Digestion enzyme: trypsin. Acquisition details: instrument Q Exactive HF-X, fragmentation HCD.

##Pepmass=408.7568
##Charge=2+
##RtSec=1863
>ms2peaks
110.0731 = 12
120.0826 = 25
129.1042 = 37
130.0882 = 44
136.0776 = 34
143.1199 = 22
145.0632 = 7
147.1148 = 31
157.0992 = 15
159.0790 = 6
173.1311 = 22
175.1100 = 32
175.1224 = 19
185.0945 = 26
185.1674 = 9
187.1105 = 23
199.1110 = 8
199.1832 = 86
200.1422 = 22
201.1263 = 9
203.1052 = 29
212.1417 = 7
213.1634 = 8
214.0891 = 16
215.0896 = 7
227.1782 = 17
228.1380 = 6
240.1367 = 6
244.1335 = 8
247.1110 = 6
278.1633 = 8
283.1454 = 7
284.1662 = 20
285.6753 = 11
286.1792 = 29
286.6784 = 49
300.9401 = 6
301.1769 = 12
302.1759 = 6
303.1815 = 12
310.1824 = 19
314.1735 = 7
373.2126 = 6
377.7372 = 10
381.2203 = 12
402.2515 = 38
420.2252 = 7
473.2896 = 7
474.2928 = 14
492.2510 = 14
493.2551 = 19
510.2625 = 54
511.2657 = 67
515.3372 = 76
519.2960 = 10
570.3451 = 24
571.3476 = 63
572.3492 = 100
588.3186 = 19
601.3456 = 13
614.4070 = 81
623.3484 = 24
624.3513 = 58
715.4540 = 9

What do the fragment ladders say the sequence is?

At charge 2+, a precursor m/z of 408.7568 gives a neutral mass of 815.499 Da.

y ladder, starting at 19.018 for water plus a proton, read from the C-terminus:
y1 175.1224: +156.1046 = R
y2 303.1815: +128.0591 = Q
y3 402.2515: +99.0700 = V
y4 515.3372: +113.0857 = L/I
y5 614.4070: +99.0698 = V
y6 715.4540: +101.0470 = T
How far from the last y ion to MH+? 101.05 = T

b ladder, starting at 1.007 for a proton, read from the N-terminus:
b2 203.1052: +202.0979 = possibly T + T
b3 302.1759: +99.0707 = V

We match the spectrum to TTVLVQR, calculated mass 815.487 Da. The ladders do not distinguish L from I.

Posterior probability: 0.99
Peak annotations: a2+ (175.1100) | y1+ (175.1224) | b2-H2O+ (185.0945) | b2+ (203.1052) | b3-H2O+ (284.1662) | b3+ (302.1759) | y2+ (303.1815) | y3+ (402.2515) | y4+ (515.3372) | y5+ (614.4070) | y6+ (715.4540)